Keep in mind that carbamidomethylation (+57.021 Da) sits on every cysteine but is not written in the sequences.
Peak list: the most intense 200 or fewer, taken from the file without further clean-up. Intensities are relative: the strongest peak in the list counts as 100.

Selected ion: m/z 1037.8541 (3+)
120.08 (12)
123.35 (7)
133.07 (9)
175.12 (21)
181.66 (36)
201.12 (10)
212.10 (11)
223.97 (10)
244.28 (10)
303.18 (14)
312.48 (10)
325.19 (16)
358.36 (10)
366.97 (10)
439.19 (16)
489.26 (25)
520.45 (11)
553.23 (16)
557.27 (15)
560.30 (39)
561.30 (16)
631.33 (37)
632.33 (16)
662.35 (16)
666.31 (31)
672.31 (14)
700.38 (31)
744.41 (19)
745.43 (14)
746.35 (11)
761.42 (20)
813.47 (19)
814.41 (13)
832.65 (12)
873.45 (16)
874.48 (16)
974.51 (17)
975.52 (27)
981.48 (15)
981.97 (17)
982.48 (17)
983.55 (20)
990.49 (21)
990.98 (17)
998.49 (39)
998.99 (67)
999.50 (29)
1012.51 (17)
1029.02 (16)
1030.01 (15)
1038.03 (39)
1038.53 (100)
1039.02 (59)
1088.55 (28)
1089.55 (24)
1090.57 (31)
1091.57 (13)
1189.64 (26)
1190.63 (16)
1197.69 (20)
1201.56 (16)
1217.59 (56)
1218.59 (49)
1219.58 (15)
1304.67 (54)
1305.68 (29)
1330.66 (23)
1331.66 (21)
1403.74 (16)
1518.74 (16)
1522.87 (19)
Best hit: IDIAFNNAGISPPEDNLIENTELAAWQR (probable, 90%)
Mods: none | Theoretical neutral mass: 3110.5309 Da | Cleavages seen: 12 of 27 | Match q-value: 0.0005 | Protein's organism: Mycobacterium tuberculosis | Order not shown by the fragments: I1-S11, P12-L17
Peak labels:
175.12 y1
303.18 y2
489.26 y3
560.30 y4
631.33 y5
744.41 y6
873.45 y7
974.51 y8
1088.55 y9
1217.59 y10
1330.66 y11
998.49 y17 2+
1012.51 b10-NH3
201.12 a2
553.23 internal PPEDN
666.31 internal PPEDNL
120.08 Imm-F
561.30 y4 13C
632.33 y5 13C
998.99 y17 2+ 13C
999.50 y17 2+ 13C2
1089.55 y9 13C
1218.59 y10 13C
1331.66 y11 13C
Apparently also in the isolation window: LPNMTDVDVDTIVSEAISR (2+), giving b3 325.19, y6 662.35, y7 761.42, y10 1090.57, y11 1189.64, y12 1304.67, y13 1403.74

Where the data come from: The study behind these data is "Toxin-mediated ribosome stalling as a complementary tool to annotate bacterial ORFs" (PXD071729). Origin (species): Mycobacterium tuberculosis H37Rv. Peptides were produced with trypsin as the protease. Instrument of acquisition: Orbitrap Eclipse.